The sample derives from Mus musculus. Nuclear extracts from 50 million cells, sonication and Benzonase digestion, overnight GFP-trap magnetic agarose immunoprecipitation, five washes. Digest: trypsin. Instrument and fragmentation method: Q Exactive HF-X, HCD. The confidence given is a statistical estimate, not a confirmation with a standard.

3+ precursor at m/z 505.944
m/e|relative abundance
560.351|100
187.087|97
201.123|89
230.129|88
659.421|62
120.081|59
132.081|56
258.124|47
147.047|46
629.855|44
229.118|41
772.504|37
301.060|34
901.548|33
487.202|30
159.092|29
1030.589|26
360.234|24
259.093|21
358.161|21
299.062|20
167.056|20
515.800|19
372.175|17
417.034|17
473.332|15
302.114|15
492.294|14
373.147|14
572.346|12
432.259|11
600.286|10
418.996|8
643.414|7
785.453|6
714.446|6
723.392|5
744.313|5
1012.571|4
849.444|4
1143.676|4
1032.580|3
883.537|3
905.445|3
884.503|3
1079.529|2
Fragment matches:
159.09 → Imm-W
201.12 → int. SL
229.12 → int. DI
230.13 → a2
258.12 → b2
259.09 → int. EE
302.11 → int. WD
358.16 → int. DIE
360.23 → y3
372.18 → int. IEE
373.15 → b3
487.20 → int. DIEE
515.80 → y9++
560.35 → y5
572.35 → y10++
629.86 → y11++
659.42 → y6
744.31 → b6
772.50 → y7
883.54 → y8-H2O
901.55 → y8
1012.57 → y9-H2O
1030.59 → y9
1143.68 → y10
Best candidate: AWDIEELVSLGRK (prob. 0.99)
Molecular formula: C68H110N18O21; Cleavages seen: 8 of 12; From protein: Fanconi anemia group J protein homolog (Brip1, Q5SXJ3); Position in protein: 337-349; Order not shown by the fragments: A1-W2, S9-L10, G11-K13